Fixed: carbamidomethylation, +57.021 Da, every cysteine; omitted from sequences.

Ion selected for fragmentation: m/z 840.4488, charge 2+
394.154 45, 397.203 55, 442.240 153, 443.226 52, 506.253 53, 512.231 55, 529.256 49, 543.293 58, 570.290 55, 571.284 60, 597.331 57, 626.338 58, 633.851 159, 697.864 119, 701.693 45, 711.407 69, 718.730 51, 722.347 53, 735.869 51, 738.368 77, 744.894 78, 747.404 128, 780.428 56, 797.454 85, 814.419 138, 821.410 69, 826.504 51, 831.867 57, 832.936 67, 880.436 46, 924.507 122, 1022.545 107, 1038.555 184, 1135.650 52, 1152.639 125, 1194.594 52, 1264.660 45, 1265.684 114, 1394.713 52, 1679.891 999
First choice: VSVENINQLLQSAHK - high
Molecular formula: C72H122N22O24; Calculated mass: 1678.9002 Da; Precursor mass error: -10.2 ppm; Backbone bonds with an ion: 8 of 14; Organism: Bos taurus; Neutral mass: 1678.883 Da
Identified fragments: 442.240 = y4, 570.290 = y5, 924.507 = y8, 1038.555 = y9, 1265.684 = y11, 1394.713 = y12, 697.864 = y12²⁺, 747.404 = y13²⁺, 529.256 = b5, 397.203 = b4-H2O, 512.231 = b5-NH3, 738.368 = b7-H2O, 1679.891 = prec

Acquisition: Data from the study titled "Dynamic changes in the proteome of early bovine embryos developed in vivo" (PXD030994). The sample was taken from Bos taurus. The study follows proteome changes across preimplantation development of bovine embryos produced in vivo in superovulated, inseminated donor cows. Pools of embryos at successive stages (8-12 cell, morula, compact morula, blastocyst in these runs) were compared by label-free spectral counting, with pairwise comparisons between consecutive stages. Peptides were produced with trypsin as the protease. The experiment used timsTOF Pro as its mass spectrometer.